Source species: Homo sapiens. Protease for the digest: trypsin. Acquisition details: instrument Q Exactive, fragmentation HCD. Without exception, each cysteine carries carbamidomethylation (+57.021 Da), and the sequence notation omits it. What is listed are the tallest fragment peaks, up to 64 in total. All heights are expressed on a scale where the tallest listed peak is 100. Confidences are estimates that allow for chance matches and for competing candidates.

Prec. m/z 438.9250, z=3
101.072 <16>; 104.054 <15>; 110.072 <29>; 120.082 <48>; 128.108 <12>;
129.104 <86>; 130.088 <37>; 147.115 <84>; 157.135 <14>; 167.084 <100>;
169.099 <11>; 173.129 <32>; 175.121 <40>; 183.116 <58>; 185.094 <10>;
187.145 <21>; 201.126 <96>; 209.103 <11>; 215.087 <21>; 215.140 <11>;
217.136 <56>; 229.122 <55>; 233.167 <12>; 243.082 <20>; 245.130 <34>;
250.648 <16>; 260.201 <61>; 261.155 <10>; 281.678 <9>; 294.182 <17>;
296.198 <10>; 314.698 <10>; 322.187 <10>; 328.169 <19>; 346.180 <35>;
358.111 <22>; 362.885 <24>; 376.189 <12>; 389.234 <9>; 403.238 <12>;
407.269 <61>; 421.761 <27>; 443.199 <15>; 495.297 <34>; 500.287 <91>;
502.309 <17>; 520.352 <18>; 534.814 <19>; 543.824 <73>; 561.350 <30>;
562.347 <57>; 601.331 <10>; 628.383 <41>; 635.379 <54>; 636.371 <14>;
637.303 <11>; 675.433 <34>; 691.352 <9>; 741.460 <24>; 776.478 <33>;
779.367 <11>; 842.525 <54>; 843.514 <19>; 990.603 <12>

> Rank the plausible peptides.
LDPFTIKPLDR
Est. probability: 0.99
Lower-ranked matches: nothing close

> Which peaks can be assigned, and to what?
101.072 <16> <?>; 104.054 <15> <?>; 110.072 <29> <?>; 120.082 <48> <immonium F>; 128.108 <12> <?>;
129.104 <86> <?>; 130.088 <37> <?>; 147.115 <84> <?>; 157.135 <14> <?>; 167.084 <100> <?>;
169.099 <11> <?>; 173.129 <32> <?>; 175.121 <40> <y(1)>; 183.116 <58> <?>; 185.094 <10> <?>;
187.145 <21> <?>; 201.126 <96> <a(2)>; 209.103 <11> <?>; 215.087 <21> <?>; 215.140 <11> <?>;
217.136 <56> <?>; 229.122 <55> <b(2)>; 233.167 <12> <?>; 243.082 <20> <?>; 245.130 <34> <?>;
250.648 <16> <y(4) 2+>; 260.201 <61> <?>; 261.155 <10> <?>; 281.678 <9> <?>; 294.182 <17> <?>;
296.198 <10> <?>; 314.698 <10> <y(5) 2+>; 322.187 <10> <?>; 328.169 <19> <int PFT-H2O>; 346.180 <35> <int PFT>;
358.111 <22> <?>; 362.885 <24> <y(9) 3+>; 376.189 <12> <?>; 389.234 <9> <?>; 403.238 <12> <y(3)>;
407.269 <61> <?>; 421.761 <27> <y(7) 2+>; 443.199 <15> <?>; 495.297 <34> <y(8) 2+>; 500.287 <91> <y(4)>;
502.309 <17> <?>; 520.352 <18> <?>; 534.814 <19> <y(9)-H2O 2+>; 543.824 <73> <y(9) 2+>; 561.350 <30> <?>;
562.347 <57> <?>; 601.331 <10> <y(10) 2+>; 628.383 <41> <y(5)>; 635.379 <54> <?>; 636.371 <14> <?>;
637.303 <11> <?>; 675.433 <34> <?>; 691.352 <9> <?>; 741.460 <24> <y(6)>; 776.478 <33> <?>;
779.367 <11> <?>; 842.525 <54> <y(7)>; 843.514 <19> <?>; 990.603 <12> <?>